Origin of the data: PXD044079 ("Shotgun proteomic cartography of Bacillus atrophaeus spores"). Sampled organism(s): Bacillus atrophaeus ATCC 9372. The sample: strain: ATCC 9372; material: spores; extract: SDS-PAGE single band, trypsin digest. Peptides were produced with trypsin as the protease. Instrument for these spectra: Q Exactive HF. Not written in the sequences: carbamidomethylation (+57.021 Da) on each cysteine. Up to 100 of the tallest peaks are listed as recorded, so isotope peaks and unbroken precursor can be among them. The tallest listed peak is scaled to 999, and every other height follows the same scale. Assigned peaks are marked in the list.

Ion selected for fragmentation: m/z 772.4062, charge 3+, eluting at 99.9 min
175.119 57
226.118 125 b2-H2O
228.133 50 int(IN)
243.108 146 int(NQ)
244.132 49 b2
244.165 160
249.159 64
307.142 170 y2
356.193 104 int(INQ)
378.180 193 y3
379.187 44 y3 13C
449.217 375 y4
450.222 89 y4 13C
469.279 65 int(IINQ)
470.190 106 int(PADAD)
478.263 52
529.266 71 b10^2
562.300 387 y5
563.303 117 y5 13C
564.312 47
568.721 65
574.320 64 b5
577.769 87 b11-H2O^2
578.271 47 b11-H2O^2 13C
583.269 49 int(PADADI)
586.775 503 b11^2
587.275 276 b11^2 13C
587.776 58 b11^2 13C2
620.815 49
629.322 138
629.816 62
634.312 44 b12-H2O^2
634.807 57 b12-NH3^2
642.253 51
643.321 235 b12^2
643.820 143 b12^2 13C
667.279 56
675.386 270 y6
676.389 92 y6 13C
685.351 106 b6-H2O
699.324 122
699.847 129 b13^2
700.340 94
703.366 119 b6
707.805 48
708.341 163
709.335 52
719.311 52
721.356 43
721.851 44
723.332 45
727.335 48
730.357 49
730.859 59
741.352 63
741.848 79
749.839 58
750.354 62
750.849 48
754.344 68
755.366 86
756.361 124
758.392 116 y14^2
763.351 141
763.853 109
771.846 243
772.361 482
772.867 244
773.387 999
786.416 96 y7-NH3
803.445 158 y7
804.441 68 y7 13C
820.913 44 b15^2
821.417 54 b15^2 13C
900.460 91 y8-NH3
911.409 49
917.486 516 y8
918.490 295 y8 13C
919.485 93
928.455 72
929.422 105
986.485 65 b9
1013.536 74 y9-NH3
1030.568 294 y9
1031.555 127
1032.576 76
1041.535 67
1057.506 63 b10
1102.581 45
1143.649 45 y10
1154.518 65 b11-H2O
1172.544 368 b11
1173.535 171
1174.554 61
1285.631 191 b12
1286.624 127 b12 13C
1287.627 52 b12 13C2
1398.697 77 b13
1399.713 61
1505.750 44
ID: DKTTKEPADADIINQIIAACK
Confidence in the match: very likely
Calculated monoisotopic mass: 2314.1839 Da; Error: +5.6 ppm; Bond coverage: 15 of 20; Taxon: Bacillus atrophaeus; Order taken from the database: D1-K2, T3-K5, A8-D9, C20-K21